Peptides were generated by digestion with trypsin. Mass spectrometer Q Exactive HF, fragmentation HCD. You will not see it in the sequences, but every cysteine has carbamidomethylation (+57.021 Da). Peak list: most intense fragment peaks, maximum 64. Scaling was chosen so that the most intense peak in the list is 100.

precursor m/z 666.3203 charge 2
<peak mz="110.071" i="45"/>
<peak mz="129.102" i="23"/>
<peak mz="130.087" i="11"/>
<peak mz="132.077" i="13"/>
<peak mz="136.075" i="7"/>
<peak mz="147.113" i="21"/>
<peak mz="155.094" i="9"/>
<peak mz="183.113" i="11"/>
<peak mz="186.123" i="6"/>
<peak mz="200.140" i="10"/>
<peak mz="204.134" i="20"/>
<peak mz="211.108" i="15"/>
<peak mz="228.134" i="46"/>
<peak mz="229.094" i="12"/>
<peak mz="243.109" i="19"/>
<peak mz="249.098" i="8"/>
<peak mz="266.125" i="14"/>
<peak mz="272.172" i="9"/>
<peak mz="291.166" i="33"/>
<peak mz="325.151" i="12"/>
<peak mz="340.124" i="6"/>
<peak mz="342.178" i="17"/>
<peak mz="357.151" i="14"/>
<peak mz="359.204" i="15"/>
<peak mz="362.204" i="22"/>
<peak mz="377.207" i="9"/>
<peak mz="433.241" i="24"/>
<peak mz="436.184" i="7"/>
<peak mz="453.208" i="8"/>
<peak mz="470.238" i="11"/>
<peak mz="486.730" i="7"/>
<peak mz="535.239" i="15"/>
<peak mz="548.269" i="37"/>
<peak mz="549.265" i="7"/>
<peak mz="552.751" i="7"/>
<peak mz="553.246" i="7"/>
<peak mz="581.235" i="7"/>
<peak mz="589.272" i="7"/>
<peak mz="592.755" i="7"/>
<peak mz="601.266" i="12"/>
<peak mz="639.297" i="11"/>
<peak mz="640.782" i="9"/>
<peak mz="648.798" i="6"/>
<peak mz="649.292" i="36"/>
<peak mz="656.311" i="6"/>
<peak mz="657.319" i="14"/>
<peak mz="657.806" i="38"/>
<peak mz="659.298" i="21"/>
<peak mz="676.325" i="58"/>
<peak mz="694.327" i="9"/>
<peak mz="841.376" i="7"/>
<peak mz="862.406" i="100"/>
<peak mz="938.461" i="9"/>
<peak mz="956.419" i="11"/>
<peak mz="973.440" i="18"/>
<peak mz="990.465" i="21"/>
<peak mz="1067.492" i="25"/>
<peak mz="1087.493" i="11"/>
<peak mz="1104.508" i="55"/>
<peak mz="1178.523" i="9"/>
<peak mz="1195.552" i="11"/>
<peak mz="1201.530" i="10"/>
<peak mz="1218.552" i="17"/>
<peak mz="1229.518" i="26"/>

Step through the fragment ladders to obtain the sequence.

For precursor m/z 666.3203 and charge 2+: neutral mass 1330.626 Da.

Start at 19.018 (water plus a proton) and follow the y series from the C-terminus:
y1 147.113: +128.095 = K
y2 204.134: +57.021 = G
y3 291.166: +87.032 = S
y4 362.204: +71.038 = A
y5 433.241: +71.037 = A
y6 548.269: +115.028 = D
y7 676.325: +128.056 = Q
y8 862.406: +186.081 = W
y9 990.465: +128.059 = Q
y10 1104.508: +114.043 = N
y11 1218.552: +114.044 = N
From: last y ion; to: whole peptide (MH+); difference: 113.08 = L/I

b ions in order from the N-terminus, measured from a proton (1.007):
b2 228.134: +227.127 = a gap that could be A + R, or L/I + N, or Q + V
b3 342.178: +114.044 = N
b4 470.238: +128.060 = Q
b5 656.311: +186.073 = W

Assigned peptide INNQWQDAASGK, theoretical mass 1330.627 Da. Caveat: nothing in these steps tells L from I.

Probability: 99%
Peaks accounted for: 129.102 [y1-H2O]; 130.087 [y1-NH3]; 147.113 [y1]; 186.123 [y2-H2O]; 200.140 [a2]; 204.134 [y2]; 211.108 [b2-NH3]; 228.134 [b2]; 229.094 [internal NN]; 243.109 [internal NQ]; 266.125 [y6-NH3(2+)]; 291.166 [y3]; 325.151 [b3-NH3]; 342.178 [b3]; 357.151 [internal NNQ]; 362.204 [y4]; 433.241 [y5]; 453.208 [b4-NH3]; 470.238 [b4]; 486.730 [y9-H2O(2+)]; 548.269 [y6]; 601.266 [y11-NH3(2+)]; 656.311 [b5]; 657.319 [parent-H2O(2+)]; 657.806 [parent-NH3(2+)]; 659.298 [y7-NH3]; 676.325 [y7]; 862.406 [y8]; 973.440 [y9-NH3]; 990.465 [y9]; 1104.508 [y10]; 1201.530 [y11-NH3]; 1218.552 [y11]